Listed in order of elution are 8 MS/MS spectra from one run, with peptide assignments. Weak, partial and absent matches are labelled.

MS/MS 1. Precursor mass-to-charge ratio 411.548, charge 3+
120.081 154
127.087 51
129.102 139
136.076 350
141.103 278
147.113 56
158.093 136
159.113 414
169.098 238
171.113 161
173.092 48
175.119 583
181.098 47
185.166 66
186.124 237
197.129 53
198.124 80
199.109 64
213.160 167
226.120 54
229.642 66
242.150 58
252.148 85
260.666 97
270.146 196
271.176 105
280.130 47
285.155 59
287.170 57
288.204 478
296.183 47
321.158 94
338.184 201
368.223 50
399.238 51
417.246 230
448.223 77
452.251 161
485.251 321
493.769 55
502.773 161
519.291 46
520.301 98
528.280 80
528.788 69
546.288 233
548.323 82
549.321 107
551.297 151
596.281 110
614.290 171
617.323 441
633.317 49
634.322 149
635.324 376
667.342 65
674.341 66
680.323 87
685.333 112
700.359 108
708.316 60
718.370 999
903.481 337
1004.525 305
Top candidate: MPTK[Carbamidomethyl]TAEELR (0.90)
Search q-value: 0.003; Observed mass: 1231.622 Da
Fragment assignments: 175.119 (y1); 288.204 (y2); 417.246 (y3); 546.288 (y4); 617.323 (y5); 718.370 (y6); 903.481 (y7); 452.251 (y7 2+); 1004.525 (y8); 502.773 (y8 2+); 551.297 (y9 2+); 158.093 (y1-NH3); 271.176 (y2-NH3); 399.238 (y3-H2O); 528.280 (y4-H2O); 700.359 (y6-H2O); 493.769 (y8-H2O 2+); 171.113 (int(PT-CO)); 173.092 (int(TA)); 181.098 (int(PT-H2O)); 199.109 (int(PT)); 287.170 (int(TK[Carbamidomethyl]))

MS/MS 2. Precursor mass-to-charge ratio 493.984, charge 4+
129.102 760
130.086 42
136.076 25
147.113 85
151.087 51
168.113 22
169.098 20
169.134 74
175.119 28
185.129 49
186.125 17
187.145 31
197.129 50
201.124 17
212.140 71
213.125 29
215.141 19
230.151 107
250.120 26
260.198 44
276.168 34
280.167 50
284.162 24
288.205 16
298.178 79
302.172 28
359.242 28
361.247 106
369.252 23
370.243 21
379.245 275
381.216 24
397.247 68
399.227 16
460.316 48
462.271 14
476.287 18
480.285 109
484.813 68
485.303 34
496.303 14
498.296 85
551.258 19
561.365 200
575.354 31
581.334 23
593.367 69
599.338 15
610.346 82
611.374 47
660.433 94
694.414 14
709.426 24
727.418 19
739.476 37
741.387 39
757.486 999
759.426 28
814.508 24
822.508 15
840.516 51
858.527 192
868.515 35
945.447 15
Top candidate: SGVYK[Carbamidomethyl]HEAGDMMGGHAIR (0.30); else something unlisted (0.70)
Observed mass: 1971.907 Da
Fragment assignments: 175.119 (y1); 288.205 (y2); 359.242 (y3); 496.303 (y4); 610.346 (y6); 741.387 (y7); 551.258 (b10 2+); 136.076 (immonium Y)

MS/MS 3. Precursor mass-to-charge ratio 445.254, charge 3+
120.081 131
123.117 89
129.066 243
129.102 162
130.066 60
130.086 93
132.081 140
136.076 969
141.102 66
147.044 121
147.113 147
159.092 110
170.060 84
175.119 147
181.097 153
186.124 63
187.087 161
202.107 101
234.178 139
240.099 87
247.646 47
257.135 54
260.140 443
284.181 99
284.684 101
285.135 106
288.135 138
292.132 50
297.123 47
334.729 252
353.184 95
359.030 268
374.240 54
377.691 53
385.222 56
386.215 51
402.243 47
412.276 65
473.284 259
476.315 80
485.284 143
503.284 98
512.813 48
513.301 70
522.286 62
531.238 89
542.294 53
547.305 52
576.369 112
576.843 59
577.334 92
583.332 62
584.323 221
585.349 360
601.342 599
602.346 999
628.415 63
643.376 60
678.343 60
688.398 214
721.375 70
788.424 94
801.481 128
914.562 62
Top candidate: YQQLIK[Carbamidomethyl]ENLK (0.75); else something unlisted (0.25)
Observed mass: 1332.740 Da
Fragment assignments: 147.113 (y1); 374.240 (y3); 503.284 (y4); 688.398 (y5); 801.481 (y6); 914.562 (y7); 292.132 (b2); 129.102 (y1-H2O); 130.086 (y1-NH3); 512.813 (y8-H2O 2+); 513.301 (y8-NH3 2+); 576.843 (y9-H2O 2+); 577.334 (y9-NH3 2+); 542.294 (int(IK[Carbamidomethyl]EN)); 136.076 (immonium Y)

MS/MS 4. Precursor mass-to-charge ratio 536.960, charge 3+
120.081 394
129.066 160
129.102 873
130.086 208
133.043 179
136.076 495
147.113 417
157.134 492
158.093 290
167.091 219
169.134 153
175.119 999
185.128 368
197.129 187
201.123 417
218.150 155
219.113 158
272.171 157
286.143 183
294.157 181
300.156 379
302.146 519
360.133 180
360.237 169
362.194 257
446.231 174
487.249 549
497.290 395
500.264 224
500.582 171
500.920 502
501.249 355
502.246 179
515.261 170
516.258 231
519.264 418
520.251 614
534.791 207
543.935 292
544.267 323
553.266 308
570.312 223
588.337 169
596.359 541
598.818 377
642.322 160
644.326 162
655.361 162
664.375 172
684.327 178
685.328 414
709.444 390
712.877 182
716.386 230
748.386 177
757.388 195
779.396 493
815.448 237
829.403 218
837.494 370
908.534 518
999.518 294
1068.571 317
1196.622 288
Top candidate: LADIGAC[Carbamidomethyl]AQIVHK[Carbamidomethyl]R (0.90)
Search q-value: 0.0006; Observed mass: 1607.858 Da
Fragment assignments: 175.119 (y1); 360.237 (y2); 497.290 (y3); 596.359 (y4); 709.444 (y5); 837.494 (y6); 908.534 (y7); 1068.571 (y8); 534.791 (y8 2+); 570.312 (y9 2+); 1196.622 (y10); 598.818 (y10 2+); 655.361 (y11 2+); 712.877 (y12 2+); 748.386 (y13 2+); 185.128 (b2); 300.156 (b3); 158.093 (y1-NH3); 157.134 (a2); 360.133 (int(C[Carbamidomethyl]AQ)); 133.043 (immonium C(cam))

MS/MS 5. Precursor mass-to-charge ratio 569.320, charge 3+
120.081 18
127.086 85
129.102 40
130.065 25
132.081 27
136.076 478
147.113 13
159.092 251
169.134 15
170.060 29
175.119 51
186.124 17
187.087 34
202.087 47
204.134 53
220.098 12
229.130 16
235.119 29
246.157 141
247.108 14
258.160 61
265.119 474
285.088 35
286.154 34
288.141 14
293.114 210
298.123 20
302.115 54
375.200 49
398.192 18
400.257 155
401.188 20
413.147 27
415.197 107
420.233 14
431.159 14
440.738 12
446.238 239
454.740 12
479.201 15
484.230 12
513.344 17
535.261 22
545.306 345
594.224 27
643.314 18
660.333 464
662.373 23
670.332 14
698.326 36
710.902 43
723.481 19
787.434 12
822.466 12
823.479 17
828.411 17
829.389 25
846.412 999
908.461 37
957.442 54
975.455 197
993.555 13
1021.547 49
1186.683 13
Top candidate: VWPHK[Carbamidomethyl]DYPLIPVGK (0.70); else something unlisted (0.30)
Observed mass: 1704.938 Da
Fragment assignments: 147.113 (y1); 204.134 (y2); 400.257 (y4); 513.344 (y5); 723.481 (y7); 1186.683 (y10); 662.373 (y11 2+); 710.902 (y12 2+); 286.154 (b2); 129.102 (y1-H2O); 186.124 (y2-H2O); 258.160 (a2); 420.233 (int(PHK[Carbamidomethyl])); 535.261 (int(PHK[Carbamidomethyl]D)); 698.326 (int(PHK[Carbamidomethyl]DY)); 136.076 (immonium Y); 159.092 (immonium W)

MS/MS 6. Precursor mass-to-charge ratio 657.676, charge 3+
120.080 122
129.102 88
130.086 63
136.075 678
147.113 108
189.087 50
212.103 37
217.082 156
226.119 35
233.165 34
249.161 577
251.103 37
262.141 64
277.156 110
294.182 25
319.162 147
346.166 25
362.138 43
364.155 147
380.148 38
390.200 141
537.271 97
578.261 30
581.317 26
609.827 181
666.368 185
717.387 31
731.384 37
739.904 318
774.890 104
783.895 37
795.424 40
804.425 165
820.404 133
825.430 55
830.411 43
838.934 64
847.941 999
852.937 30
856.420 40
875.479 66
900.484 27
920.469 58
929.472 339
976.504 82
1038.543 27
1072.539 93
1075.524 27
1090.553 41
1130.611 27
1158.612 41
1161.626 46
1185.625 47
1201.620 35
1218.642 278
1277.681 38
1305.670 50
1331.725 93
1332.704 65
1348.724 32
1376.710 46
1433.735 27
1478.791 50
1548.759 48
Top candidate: LYSEFLGK[Carbamidomethyl]RPWFAGDK (0.90)
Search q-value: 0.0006; Observed mass: 1970.006 Da
Fragment assignments: 147.113 (y1); 262.141 (y2); 319.162 (y3); 390.200 (y4); 537.271 (y5); 820.404 (y7); 976.504 (y8); 1161.626 (y9); 581.317 (y9 2+); 1218.642 (y10); 609.827 (y10 2+); 1331.725 (y11); 666.368 (y11 2+); 1478.791 (y12); 739.904 (y12 2+); 804.425 (y13 2+); 847.941 (y14 2+); 929.472 (y15 2+); 277.156 (b2); 129.102 (y1-H2O); 130.086 (y1-NH3); 1201.620 (y10-NH3); 731.384 (y12-NH3 2+); 795.424 (y13-H2O 2+); 838.934 (y14-H2O 2+); 920.469 (y15-H2O 2+); 249.161 (a2); 189.087 (int(SE-CO)); 217.082 (int(SE)); 251.103 (int(YS)); 362.138 (int(YSE-H2O)); 364.155 (int(SEF)); 380.148 (int(YSE)); 120.080 (immonium F); 136.075 (immonium Y)

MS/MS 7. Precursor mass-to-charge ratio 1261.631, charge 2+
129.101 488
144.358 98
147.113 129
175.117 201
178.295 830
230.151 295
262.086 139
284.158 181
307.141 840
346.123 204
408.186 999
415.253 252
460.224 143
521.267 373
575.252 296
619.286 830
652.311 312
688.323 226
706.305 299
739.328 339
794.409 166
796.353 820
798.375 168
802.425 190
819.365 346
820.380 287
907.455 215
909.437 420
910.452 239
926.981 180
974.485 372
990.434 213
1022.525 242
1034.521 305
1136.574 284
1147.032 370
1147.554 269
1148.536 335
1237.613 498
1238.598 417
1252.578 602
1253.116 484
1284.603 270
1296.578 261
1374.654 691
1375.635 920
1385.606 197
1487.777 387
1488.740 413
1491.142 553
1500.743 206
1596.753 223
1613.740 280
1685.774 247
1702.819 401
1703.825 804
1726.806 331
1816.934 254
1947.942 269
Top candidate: TKTEDMISQLHTN[Deamidated]LLGSMLTC[Carbamidomethyl]K (0.70); else TKTEDMISQLHTNLLGSMLTC[Carbamidomethyl]K at M+1 (0.20); else something unlisted (0.10)
A deamidated peptide is hard to tell from a heavier isotope of the unmodified one.
Observed mass: 2521.247 Da
Fragment assignments under the best match: 147.113 (y1); 307.141 (y2); 408.186 (y3); 521.267 (y4); 652.311 (y5); 739.328 (y6); 796.353 (y7); 909.437 (y8); 1022.525 (y9); 1238.598 (y11); 1375.635 (y12); 688.323 (y12 2+); 1488.740 (y13); 1703.825 (y15); 1816.934 (y16); 1947.942 (y17); 974.485 (y17 2+); 1147.032 (y20 2+); 230.151 (b2); 575.252 (b5); 706.305 (b6); 1147.554 (b10); 1284.603 (b11); 1613.740 (b14); 129.101 (y1-H2O); 1596.753 (b14-NH3); 798.375 (b14-H2O 2+); 1252.578 (precursor-H2O 2+); 1253.116 (precursor-NH3 2+); 346.123 (int(TED))

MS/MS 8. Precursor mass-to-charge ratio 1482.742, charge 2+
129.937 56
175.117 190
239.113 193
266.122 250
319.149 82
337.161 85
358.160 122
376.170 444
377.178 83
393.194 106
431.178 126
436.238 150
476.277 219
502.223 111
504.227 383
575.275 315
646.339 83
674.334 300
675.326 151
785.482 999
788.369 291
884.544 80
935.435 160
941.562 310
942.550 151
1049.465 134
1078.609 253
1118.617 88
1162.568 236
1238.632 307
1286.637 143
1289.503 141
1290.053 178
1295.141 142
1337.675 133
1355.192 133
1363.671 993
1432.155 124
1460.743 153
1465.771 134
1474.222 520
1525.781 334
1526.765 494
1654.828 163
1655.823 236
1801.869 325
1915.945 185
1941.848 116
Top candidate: THHQAVNFNIFEGMVC[Carbamidomethyl]HGVPLVTISR at M+1 (0.98)
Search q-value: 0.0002; Observed mass: 2963.469 Da (M+1 peak)
Fragment assignments: 175.117 (y1); 476.277 (y4); 785.482 (y7); 884.544 (y8); 941.562 (y9); 1078.609 (y10); 1525.781 (y14); 1654.828 (y15); 1801.869 (y16); 239.113 (b2); 376.170 (b3); 504.227 (b4); 575.275 (b5); 674.334 (b6); 788.369 (b7); 935.435 (b8); 1049.465 (b9); 1162.568 (b10); 1295.141 (b23 2+); 358.160 (b3-H2O); 646.339 (a6); 266.122 (int(HQ)); 337.161 (int(HQA)); 1655.823 (y15 isotope)

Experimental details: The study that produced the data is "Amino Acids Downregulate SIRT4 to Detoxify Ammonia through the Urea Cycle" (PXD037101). Origin (species): Mus musculus. The sample: material: liver; extract: carbamyl-lysine peptide immunoenrichment. Proteins were subjected to digestion with trypsin. Instrument: Orbitrap Fusion Lumos; fragmentation: HCD.